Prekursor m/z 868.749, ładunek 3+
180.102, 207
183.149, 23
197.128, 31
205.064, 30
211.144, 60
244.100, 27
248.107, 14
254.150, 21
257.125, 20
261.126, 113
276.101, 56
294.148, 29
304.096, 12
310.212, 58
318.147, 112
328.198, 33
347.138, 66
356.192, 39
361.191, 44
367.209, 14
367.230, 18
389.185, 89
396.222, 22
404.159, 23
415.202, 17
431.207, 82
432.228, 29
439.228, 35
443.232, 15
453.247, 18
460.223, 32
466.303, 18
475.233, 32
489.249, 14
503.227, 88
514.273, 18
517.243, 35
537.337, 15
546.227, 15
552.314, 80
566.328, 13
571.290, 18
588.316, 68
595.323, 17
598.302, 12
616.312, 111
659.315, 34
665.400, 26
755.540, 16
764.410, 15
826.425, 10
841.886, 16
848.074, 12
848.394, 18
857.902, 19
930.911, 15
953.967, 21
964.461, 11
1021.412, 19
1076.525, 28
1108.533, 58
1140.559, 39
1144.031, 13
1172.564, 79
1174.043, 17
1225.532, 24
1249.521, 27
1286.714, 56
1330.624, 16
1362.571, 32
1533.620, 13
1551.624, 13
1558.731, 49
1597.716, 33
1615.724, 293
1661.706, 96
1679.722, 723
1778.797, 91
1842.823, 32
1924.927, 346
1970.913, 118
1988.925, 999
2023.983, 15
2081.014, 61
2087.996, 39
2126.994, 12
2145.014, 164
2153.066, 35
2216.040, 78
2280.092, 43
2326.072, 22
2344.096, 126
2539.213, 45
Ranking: {"IM[Oxidation]GAAGVPLVPGYHGHEQDIDHM[Oxidation]K": "confident"}
Modifications: oxidation on M2 and oxidation on M23
Intensity explained: 79%
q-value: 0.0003
Observed mass: 2603.225 Da
Peak annotations: 294.15 y2; 431.21 y3; 546.23 y4; 659.32 y5; 1225.53 y10; 1362.57 y11; 1679.72 y14; 1778.80 y15; 1988.93 y17; 2088.00 y18; 2145.01 y19; 2216.04 y20; 1108.53 y20(2+); 2344.10 y22; 1172.56 y22(2+); 261.13 b2; 318.15 b3; 389.19 b4; 460.22 b5; 517.24 b6; 616.31 b7; 367.21 y3-64; 595.32 y5-64; 1615.72 y14-64; 1661.71 y14-18; 1924.93 y17-64; 1970.91 y17-18; 2023.98 y18-64; 2081.01 y19-64; 2126.99 y19-18; 1076.53 y20-64(2+); 1140.56 y22-64(2+); 197.13 b2-64; 254.15 b3-64; 396.22 b5-64; 453.25 b6-64; 552.31 b7-64; 598.30 b7-18; 964.46 b19-18(2+); 361.19 a4; 432.23 a5; 489.25 a6; 588.32 a7; 183.15 int PL-28; 205.06 int M[Oxidation]G; 211.14 int PL; 257.13 int GAAG; 276.10 int M[Oxidation]GA; 310.21 int VPL; 347.14 int M[Oxidation]GAA

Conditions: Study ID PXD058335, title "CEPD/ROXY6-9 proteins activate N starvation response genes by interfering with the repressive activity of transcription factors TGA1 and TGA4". The sample was prepared from Arabidopsis thaliana. Roots labeled with 150 µM biotin for 1 h; streptavidin bead enrichment of biotinylated proteins, SDS-PAGE in-gel trypsin digest, C18 StageTip cleanup; nanoLC-MS/MS on Q Exactive HF, DDA top10 HCD. Conditions of this sample: strain: Col-0; material: root; treatment: biotin 150 µM, 1 h; extract: streptavidin pull-down of biotinylated proteins. Enzymatic digestion was performed using trypsin. Measured on Q Exactive HF. The software merged each recognised isotope cluster into one peak at charge 1.